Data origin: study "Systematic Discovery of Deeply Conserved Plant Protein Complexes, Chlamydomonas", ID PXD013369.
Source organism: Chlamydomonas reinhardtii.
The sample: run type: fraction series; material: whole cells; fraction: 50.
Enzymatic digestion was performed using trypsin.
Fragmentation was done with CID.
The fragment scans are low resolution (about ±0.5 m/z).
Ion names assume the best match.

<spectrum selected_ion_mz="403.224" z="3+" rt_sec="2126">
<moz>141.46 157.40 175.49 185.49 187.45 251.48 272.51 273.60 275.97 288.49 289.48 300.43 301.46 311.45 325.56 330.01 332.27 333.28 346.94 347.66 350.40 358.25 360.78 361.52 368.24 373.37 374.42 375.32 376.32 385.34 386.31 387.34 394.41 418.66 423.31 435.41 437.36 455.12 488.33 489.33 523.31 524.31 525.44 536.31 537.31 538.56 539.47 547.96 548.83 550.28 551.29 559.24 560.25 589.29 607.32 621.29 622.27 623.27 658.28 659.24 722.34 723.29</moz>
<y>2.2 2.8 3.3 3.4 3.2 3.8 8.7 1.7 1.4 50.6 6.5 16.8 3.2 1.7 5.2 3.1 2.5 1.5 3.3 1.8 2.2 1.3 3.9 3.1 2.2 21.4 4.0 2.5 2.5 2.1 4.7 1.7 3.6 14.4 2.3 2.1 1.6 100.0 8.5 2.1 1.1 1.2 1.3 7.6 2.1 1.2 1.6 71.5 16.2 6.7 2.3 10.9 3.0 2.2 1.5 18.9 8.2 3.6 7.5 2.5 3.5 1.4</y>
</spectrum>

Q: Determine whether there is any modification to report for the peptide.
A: Nope.

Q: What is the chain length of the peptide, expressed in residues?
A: A total of 10 residues.

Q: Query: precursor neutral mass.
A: Neutral mass: 1206.650 Da; formula: (m/z − 1.00728) × 3.

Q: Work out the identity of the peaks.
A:
- b2, 300.43
- b6++, 360.78
- y3, 373.37
- y3 M+1, 374.42
- a3, 385.34
- b7++, 418.66
- y8++, 455.12
- y4, 488.33
- y4 M+1, 489.33
- y9++, 547.96
- b4, 550.28
- b4 M+1, 551.29
- y5, 559.24
- y5 M+1, 560.25
- y6, 658.28
- y6 M+1, 659.24

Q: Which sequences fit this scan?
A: {"IWIHVADPTR": 0.99}

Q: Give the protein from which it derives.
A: Chloroplast ribonuclease (RNB2, A3RLY2), residues 638 to 647; the same sequence is also encoded elsewhere (other genes: 1).

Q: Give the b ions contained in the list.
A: b2, b4, b6 and b7.